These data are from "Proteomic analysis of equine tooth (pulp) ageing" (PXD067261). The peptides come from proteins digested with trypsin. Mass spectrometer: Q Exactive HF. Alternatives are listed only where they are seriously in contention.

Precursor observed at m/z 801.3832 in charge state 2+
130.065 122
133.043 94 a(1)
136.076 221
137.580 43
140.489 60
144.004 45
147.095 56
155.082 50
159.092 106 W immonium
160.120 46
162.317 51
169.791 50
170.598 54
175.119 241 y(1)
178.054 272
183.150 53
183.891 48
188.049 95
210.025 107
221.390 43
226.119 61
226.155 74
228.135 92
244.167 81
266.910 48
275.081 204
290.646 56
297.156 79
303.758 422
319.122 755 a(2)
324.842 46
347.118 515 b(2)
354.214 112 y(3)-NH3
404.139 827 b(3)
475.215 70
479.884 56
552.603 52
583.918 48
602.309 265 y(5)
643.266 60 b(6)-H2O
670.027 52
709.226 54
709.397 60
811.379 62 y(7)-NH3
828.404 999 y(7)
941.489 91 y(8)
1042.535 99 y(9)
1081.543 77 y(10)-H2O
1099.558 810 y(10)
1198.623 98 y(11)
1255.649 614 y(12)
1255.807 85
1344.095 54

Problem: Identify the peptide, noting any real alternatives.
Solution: C[+57.0215]WGVGTIPEAC[+57.0215]PVR, 99%